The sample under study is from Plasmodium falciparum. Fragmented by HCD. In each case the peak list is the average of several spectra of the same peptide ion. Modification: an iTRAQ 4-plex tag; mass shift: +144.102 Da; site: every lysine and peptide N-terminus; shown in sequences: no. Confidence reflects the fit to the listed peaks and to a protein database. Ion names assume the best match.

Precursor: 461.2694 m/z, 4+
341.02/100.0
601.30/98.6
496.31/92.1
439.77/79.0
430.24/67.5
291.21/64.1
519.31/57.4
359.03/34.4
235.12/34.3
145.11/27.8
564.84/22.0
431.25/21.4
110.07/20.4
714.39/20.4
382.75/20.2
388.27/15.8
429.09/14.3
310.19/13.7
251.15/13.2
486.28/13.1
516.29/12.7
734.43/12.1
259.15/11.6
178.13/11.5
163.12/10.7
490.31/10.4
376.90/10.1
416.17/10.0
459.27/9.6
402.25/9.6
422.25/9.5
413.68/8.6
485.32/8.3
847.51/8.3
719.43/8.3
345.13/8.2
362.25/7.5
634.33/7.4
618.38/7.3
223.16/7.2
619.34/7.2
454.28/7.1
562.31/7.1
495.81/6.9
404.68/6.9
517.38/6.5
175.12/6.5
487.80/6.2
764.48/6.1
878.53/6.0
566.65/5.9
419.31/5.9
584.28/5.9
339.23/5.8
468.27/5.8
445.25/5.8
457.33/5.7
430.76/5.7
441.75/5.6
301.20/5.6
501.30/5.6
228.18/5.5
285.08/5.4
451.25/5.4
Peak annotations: 110.07 is H immonium, 145.11 is intact tag, 223.16 is internal LH-CO, 251.15 is internal LH, 259.15 is b1, 291.21 is y1, 339.23 is y3²⁺, 376.90 is y7³⁺, 382.75 is y4²⁺, 430.76 is y5-H2O²⁺, 431.25 is y5-NH3²⁺, 439.77 is y5²⁺, 468.27 is b3-H2O, 486.28 is b3, 487.80 is y6-NH3²⁺, 496.31 is y6²⁺, 564.84 is y7²⁺, 584.28 is b4-NH3, 601.30 is b4, 714.39 is b5, 764.48 is y4, 878.53 is y5
Candidate sequences: {"NLNDLHINSNKK": 0.99}
Mods: only the fixed ones; Monoisotopic mass: 1841.0485 Da; Bond coverage: 9 of 11; Order not fixed by the main ion series: L2-N3, N10-K11